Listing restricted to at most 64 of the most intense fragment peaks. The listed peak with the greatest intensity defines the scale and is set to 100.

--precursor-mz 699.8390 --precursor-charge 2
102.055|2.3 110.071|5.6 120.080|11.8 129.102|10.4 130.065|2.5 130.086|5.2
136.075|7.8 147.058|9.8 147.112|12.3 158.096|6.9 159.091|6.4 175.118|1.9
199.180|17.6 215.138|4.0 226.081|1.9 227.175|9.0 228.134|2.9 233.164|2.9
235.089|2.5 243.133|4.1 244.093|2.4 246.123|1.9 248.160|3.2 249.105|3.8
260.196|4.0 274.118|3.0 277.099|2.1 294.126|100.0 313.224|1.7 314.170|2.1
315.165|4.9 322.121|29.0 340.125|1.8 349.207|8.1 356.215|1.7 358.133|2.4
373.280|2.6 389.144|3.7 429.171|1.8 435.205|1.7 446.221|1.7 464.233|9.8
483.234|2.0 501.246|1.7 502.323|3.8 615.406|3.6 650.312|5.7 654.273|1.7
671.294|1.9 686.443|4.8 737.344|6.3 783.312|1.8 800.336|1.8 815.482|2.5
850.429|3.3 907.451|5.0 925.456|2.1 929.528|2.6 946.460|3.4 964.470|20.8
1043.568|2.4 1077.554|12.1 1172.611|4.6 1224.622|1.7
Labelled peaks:
m/z 147.112: y1 +K
m/z 248.160: y2 +T
m/z 349.207: y3 +T
m/z 464.233: y4 +D
m/z 650.312: y5 +W
m/z 737.344: y6 +S
m/z 850.429: y7 +L
m/z 907.451: y8 +G
m/z 964.470: y9 +G
m/z 1077.554: y10 +I
m/z 1224.622: y11 +F
m/z 322.121: b2 +[Carbamyl]-MF
m/z 435.205: b3 +I
m/z 129.102: y1-H2O
m/z 130.086: y1-NH3
m/z 446.221: y4-H2O
m/z 946.460: y9-H2O
m/z 147.058: a1
m/z 294.126: a2
m/z 228.134: internal IGG
m/z 246.123: internal SW-CO
m/z 274.118: internal SW
m/z 315.165: internal GGLS
m/z 389.144: internal SWD
m/z 120.080: imm(F)
m/z 159.091: imm(W)
Likeliest peptide: [Carbamyl]-MFIGGLSWDTTK - firm, 99%
PTMs: carbamylation on the N-terminus
Elemental formula: C63H95N15O19S
Calculated monoisotopic mass: 1397.6649 Da
Mass error: -1.1 ppm
Species: Homo sapiens
Observed mass: 1397.663 Da
Order not fixed by the main ion series: none

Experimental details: Organism(s): Homo sapiens. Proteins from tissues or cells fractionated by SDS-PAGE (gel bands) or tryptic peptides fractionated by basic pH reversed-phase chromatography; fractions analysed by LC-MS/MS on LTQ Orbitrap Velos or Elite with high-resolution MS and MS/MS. Sample conditions: clinical group: histologically normal; time: fetal; material: heart; extract: SDS-PAGE gel protein fractionation; method: gel fractionation, LTQ Orbitrap Velos; fraction: 12. Enzymatic digestion was performed using trypsin. Dissociation method: HCD.